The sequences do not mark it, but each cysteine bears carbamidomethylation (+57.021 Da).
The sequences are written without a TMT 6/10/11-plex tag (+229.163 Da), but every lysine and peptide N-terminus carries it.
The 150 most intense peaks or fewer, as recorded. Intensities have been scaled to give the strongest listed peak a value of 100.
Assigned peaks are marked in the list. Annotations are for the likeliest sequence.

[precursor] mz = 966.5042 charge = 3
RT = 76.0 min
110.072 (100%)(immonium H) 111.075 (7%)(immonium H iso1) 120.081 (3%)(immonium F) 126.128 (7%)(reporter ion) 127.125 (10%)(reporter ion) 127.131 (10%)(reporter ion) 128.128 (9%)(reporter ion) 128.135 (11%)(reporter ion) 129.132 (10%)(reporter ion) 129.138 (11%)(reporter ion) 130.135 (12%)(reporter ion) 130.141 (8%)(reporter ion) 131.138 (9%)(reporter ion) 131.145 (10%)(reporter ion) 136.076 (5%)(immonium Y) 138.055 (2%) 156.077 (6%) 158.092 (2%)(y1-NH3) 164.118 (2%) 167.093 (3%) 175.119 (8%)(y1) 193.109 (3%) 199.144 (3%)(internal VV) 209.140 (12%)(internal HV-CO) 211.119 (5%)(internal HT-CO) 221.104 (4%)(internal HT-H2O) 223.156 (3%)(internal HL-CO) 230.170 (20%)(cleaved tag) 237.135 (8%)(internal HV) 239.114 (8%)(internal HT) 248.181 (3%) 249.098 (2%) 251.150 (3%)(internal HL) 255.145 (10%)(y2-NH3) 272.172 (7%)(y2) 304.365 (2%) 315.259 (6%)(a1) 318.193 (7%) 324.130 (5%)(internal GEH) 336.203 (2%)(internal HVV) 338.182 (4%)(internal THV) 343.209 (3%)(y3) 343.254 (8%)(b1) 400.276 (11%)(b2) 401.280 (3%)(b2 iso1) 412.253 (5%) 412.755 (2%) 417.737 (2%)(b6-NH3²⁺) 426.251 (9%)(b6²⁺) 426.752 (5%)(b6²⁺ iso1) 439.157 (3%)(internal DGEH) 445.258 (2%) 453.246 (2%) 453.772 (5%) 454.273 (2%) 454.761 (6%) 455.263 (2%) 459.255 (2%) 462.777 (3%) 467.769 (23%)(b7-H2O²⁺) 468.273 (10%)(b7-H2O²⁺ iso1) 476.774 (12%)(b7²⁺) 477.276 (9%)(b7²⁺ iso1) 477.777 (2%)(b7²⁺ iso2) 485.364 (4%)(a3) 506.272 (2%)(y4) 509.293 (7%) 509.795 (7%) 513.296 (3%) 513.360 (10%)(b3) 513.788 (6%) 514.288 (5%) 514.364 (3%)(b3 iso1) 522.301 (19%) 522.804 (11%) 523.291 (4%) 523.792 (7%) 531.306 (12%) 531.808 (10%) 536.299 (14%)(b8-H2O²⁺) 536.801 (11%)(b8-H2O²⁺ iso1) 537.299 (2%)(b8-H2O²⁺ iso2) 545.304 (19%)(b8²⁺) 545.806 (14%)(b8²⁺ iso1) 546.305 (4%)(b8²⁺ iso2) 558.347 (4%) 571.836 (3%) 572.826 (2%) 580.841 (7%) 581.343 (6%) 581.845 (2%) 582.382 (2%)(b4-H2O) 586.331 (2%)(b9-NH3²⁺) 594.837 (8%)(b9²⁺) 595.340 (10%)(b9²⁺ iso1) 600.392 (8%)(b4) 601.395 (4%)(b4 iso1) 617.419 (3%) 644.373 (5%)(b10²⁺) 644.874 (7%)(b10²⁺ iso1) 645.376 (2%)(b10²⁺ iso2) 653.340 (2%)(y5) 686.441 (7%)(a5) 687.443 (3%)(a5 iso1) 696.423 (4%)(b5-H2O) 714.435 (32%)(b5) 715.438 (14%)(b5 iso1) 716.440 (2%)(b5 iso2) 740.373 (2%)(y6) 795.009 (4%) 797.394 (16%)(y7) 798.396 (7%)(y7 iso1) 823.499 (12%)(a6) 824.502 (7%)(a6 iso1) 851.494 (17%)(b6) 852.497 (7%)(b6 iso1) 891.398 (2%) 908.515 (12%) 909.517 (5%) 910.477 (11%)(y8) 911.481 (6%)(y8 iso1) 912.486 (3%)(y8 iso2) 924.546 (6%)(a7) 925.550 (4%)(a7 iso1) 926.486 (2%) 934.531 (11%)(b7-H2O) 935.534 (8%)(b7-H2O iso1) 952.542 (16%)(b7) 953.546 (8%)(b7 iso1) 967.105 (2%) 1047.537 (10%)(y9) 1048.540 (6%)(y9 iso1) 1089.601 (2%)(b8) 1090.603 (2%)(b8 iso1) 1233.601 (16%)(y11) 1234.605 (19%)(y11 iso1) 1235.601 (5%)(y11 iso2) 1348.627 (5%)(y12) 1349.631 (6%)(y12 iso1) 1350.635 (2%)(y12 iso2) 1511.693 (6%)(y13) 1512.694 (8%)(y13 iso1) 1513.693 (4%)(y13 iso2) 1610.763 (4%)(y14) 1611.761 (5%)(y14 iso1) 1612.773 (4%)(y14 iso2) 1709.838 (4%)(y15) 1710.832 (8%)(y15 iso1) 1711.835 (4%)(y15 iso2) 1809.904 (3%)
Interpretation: LGISNHTHVVVYDGEHLGSFYAPR (0.99)
Mods: only the fixed ones
Precursor mass error: +2.9 ppm
Explained intensity: 81%
Protein match: Thiosulfate sulfurtransferase (TST, Q16762)
Position in protein: 88-111
Taxon: Homo sapiens
Order not shown by the fragments: G14-E15

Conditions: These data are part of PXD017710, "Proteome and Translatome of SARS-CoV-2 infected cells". Sample source (organism): Homo sapiens. Conditions of this sample: run type: fraction series; material: cells; fraction: 8. Enzyme: trypsin. The spectra come from Q Exactive HF, and fragmentation was by HCD.